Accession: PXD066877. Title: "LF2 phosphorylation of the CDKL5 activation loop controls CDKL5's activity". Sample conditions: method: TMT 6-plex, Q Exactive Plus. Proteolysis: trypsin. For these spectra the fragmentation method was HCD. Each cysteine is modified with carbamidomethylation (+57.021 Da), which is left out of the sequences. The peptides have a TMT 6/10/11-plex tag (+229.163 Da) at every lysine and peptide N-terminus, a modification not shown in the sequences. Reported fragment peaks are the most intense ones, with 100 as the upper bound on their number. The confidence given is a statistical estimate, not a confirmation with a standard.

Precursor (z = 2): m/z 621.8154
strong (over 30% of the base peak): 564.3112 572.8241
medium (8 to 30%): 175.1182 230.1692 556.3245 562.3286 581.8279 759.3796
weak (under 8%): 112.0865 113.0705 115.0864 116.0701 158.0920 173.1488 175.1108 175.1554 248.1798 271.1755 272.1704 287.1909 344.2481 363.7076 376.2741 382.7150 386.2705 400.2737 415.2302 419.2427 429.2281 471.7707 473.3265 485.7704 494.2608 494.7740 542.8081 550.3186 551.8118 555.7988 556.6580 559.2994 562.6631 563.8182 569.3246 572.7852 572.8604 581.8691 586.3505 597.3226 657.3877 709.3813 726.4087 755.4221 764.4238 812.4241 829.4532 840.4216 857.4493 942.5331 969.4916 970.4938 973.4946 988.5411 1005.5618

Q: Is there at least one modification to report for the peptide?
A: Yes, it bears phosphorylation on S5.

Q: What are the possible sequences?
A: {"RAEAS[+79.9663]MLR": "secure, 99%"}

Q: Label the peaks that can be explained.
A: 112.0865 [Imm-R-NH3]; 158.0920 [y1-NH3]; 175.1182 [y1]; 230.1692 [intact tag]; 271.1755 [y2-NH3]; 363.7076 [b5-H3PO4^2+]; 386.2705 [b1]; 419.2427 [y3]; 429.2281 [b6-H3PO4^2+]; 485.7704 [b7-H3PO4^2+]; 559.2994 [y5-H3PO4]; 569.3246 [b3-NH3]; 572.8241 [parent-H3PO4^2+]; 586.3505 [b3]; 657.3877 [b4]; 726.4087 [b5-H3PO4]; 759.3796 [y7-H3PO4]; 857.4493 [b6-H3PO4]

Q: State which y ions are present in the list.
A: y1 and y3.

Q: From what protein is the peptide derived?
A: Cilia- and flagella-associated protein 53 (CFAP53, A8IRJ7), residues 220 to 227.

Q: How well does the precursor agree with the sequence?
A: Calculated m/z: 621.8150; error: +0.6 ppm.